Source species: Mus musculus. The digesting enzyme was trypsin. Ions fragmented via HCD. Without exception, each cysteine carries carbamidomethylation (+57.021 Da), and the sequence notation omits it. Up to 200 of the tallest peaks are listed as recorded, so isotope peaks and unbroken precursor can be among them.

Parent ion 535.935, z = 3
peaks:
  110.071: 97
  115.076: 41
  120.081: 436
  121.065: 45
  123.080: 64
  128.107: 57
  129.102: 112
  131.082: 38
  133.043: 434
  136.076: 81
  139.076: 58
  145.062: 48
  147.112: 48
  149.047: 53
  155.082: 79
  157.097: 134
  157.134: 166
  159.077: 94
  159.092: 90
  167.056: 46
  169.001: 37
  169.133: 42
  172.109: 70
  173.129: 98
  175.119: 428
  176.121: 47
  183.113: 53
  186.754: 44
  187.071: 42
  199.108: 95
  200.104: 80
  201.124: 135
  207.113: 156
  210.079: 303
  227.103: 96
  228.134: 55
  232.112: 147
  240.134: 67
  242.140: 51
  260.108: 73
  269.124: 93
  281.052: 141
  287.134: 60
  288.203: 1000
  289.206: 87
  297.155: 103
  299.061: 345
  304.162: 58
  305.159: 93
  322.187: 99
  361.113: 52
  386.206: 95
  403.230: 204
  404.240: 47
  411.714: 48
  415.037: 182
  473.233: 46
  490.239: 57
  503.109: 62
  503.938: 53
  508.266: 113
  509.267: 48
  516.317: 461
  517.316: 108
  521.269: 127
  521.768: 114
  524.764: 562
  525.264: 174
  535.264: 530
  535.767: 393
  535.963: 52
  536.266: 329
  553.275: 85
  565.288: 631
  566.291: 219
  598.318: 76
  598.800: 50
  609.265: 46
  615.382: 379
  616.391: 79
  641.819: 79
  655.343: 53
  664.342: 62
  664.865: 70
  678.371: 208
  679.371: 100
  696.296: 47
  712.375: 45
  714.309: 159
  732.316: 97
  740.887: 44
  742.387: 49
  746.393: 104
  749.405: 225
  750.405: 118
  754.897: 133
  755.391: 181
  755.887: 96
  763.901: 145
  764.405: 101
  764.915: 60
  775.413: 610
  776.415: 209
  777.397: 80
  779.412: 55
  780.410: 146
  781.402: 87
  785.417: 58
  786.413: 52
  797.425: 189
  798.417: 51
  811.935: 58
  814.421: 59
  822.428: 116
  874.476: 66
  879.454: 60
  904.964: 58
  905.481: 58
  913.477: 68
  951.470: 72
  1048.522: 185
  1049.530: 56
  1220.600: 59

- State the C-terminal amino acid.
  Arginine (R)

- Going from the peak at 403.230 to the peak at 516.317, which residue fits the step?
  Gap 113.087: leucine or isoleucine (L/I), residue mass 113.084.

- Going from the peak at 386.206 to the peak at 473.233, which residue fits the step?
  Delta = 87.027; match: serine (S) (residue mass 87.032).

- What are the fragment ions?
  175.119 y1, 288.203 y2, 403.230 y3, 516.317 y4, 615.382 y5, 775.413 y6, 874.476 y7, 1220.600 y11, 157.097 b2, 228.134 b3, 386.206 b5, 473.233 b6, 732.316 b9, 297.155 b4-H2O, 714.309 b9-H2O, 129.102 a2, 287.134 int(GASA), 133.043 imm C(cam), 176.121 y1 13C, 289.206 y2 13C, 517.316 y4 13C, 616.391 y5 13C, 776.415 y6 13C

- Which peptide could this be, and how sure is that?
    VGASASDGSVCVLDLR [99%]

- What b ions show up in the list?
  b2, b3, b5, b6 and b9.

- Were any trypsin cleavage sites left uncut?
  Missed cleavages: none.

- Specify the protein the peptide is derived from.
  F-box-like/WD repeat-containing protein TBL1X (Tbl1x, Q9QXE7), residues 511 to 526 (not unique: other genes encoding it, 1).

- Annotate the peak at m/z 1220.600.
  m/z 1220.600 is identified as y11, representing the last 11 residues (SDGSVCVLDLR), charge 1+.